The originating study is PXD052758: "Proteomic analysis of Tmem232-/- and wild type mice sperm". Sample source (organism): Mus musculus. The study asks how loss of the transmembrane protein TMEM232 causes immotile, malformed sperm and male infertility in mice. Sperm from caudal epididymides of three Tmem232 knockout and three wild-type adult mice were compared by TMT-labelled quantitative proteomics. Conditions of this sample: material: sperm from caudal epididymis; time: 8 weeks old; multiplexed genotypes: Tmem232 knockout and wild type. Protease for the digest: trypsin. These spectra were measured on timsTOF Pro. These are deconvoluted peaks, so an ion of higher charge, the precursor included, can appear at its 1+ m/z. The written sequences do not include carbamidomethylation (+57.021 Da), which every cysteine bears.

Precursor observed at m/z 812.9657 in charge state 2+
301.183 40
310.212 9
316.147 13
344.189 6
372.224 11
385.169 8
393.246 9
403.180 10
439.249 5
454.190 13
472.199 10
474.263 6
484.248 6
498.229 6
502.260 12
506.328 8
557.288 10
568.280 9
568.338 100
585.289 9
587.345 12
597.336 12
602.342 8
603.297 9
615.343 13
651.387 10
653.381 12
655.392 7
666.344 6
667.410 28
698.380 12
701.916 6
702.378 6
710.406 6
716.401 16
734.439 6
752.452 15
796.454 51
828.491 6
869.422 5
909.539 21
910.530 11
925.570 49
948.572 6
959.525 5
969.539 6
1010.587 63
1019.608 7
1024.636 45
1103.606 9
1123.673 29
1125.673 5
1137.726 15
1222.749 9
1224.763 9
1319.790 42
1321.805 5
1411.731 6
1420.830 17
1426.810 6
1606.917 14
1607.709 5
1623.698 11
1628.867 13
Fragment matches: y(3) 301.18, PVL internal 310.21, y(4) 372.22, b(5)-H2O 484.25, b(5) 502.26, y(6) 568.34, b(6)-H2O 597.34, b(6) 615.34, y(13)-H2O++ 651.39, PVLTLE internal 653.38, y(7) 667.41, b(7)-H2O 698.38, y(14)-H2O++ 701.92, b(7) 716.40, y(8) 796.45, y(9) 909.54, y(10) 1010.59, y(11) 1123.67, y(12) 1222.75, y(13) 1319.79, y(14) 1420.83
Proposed sequence: GFTPVLTLEVPVAPGK
Match confidence: firm
Organism: Mus musculus; Precursor neutral mass: 1623.917 Da; Order taken from the database: G1-F2, P11-V12, P14-K16